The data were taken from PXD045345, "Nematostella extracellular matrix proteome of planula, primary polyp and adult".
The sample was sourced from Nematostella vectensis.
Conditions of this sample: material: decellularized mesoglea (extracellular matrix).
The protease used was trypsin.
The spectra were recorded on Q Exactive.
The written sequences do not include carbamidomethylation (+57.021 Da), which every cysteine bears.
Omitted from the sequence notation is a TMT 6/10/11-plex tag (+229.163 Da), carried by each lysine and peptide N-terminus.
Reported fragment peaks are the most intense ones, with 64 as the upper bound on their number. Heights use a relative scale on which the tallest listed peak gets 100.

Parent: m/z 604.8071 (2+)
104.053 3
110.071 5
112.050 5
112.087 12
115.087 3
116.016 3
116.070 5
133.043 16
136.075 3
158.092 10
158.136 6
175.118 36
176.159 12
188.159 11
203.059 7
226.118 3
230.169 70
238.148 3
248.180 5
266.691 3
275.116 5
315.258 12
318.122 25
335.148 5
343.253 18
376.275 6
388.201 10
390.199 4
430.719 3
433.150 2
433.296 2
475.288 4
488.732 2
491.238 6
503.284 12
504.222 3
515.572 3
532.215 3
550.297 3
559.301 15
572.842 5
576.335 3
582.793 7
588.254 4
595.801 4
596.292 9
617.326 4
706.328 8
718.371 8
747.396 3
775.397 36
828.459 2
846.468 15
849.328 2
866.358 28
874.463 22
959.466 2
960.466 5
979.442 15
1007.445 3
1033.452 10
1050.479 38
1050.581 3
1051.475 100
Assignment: LCTNGVCR
Confidence: 99%
Modifications: only the fixed ones
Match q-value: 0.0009
Measured neutral mass: 1207.600 Da
Residues the ladder does not order: T3-N4
Peak identities: y1 at 175.12, y2 at 335.15, y4 at 491.24, y6 at 706.33, y7 at 866.36, b1 at 343.25, b2 at 503.28, b4 at 718.37, b5 at 775.40, b6 at 874.46, y1-NH3 at 158.09, y2-NH3 at 318.12, y5-NH3 at 588.25, y7-NH3 at 849.33, a1 at 315.26, a2 at 475.29, a3 at 576.34, a5 at 747.40, a6 at 846.47, p-H2O²⁺ at 595.80, p-NH3²⁺ at 596.29, int. CTNG at 433.15, immonium R-NH3 at 112.09, immonium C(cam) at 133.04, cleaved tag at 230.17